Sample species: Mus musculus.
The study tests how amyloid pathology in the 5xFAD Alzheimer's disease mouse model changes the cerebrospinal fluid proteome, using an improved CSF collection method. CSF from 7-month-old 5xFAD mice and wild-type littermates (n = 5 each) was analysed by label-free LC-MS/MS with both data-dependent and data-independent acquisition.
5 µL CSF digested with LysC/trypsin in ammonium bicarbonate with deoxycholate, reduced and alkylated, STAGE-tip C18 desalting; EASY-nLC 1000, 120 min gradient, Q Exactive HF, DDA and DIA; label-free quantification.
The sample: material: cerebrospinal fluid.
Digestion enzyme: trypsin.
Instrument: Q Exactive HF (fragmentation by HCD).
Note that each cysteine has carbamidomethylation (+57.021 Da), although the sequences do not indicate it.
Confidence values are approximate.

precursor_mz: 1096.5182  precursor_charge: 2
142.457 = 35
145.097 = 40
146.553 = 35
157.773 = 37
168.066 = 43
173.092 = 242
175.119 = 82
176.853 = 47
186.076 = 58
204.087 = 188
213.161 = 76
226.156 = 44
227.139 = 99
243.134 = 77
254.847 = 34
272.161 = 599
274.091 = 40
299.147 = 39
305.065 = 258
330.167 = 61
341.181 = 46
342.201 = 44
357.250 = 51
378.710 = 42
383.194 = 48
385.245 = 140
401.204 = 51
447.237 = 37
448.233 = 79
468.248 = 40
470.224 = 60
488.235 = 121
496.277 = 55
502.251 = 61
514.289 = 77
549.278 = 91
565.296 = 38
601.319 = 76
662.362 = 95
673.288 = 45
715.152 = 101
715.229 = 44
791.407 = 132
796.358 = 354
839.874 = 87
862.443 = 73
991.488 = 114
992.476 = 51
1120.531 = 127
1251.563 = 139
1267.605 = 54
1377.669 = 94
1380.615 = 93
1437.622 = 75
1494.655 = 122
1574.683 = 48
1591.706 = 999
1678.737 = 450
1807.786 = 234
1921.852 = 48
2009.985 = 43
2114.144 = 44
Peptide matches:
#1 TAVIESPGGEMEEAELTSWR (99%)
Modifications: none; Formula: C93H146N24O35S; Error: +5.3 ppm; Matched intensity: 71%; Bonds covered: 17 of 19; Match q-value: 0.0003; Residues whose order the peaks leave open: T1-A2, S18-W19
Annotation: 175.119 y(1)+, 448.233 y(3)+, 549.278 y(4)+, 662.362 y(5)+, 791.407 y(6)+, 862.443 y(7)+, 991.488 y(8)+, 1120.531 y(9)+, 1251.563 y(10)+, 1380.615 y(11)+, 1437.622 y(12)+, 1494.655 y(13)+, 1591.706 y(14)+, 796.358 y(14)++, 1678.737 y(15)+, 839.874 y(15)++, 1807.786 y(16)+, 173.092 b(2)+, 272.161 b(3)+, 385.245 b(4)+, 514.289 b(5)+, 601.319 b(6)+, 1574.683 y(14)-NH3+, 496.277 b(5)-H2O+, 145.097 a(2)+, 357.250 a(4)+, 213.161 internal VI, 243.134 internal IE, 330.167 internal IES, 342.201 internal VIE